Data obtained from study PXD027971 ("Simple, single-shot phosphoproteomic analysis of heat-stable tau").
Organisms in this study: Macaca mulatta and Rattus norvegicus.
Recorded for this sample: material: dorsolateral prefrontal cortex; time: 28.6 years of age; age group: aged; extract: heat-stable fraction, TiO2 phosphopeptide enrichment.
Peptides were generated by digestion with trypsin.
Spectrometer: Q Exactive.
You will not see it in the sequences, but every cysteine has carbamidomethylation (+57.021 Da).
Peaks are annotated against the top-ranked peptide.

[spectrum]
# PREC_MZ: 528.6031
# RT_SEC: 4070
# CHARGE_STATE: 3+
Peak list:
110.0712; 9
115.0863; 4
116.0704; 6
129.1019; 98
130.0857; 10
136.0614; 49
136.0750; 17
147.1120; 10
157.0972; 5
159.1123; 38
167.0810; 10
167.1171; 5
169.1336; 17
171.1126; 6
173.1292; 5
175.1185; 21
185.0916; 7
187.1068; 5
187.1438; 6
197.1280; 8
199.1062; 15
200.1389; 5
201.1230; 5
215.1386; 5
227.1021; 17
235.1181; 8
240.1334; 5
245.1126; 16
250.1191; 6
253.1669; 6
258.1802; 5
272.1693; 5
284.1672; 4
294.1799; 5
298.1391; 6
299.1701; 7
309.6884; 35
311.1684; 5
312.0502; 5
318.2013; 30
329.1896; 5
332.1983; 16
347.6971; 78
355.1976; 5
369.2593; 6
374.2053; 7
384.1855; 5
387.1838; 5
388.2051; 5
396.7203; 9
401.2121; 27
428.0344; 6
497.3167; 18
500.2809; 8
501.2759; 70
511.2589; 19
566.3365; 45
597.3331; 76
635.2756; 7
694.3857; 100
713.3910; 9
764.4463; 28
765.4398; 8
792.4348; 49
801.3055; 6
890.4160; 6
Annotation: 175.12 [y1], 401.21 [y3], 500.28 [y4], 597.33 [y5], 299.17 [y5²⁺], 694.39 [y6], 347.70 [y6²⁺], 369.26 [b3], 497.32 [b4], 890.42 [b7], 384.19 [y3-NH3], 253.17 [b2-NH3], 566.34 [b5-H3PO4], 332.20 [b6-H3PO4²⁺], 792.43 [b7-H3PO4], 396.72 [b7-H3PO4²⁺], 169.13 [internal PV-CO], 197.13 [internal PV], 199.11 [internal PE-CO], 227.10 [internal PE], 294.18 [internal PPV]
Potential peptides:
1. LRVQS[+79.9663]PEPPVPER	99%
PTMs: phosphorylation on S5 | Monoisotopic mass: 1582.7869 Da | Precursor error: +0.4 ppm | Bond coverage: 7 of 12 | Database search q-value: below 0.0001 | From protein: Protein scribble homolog (EGK_19345, G7N097) | Observed mass: 1582.787 Da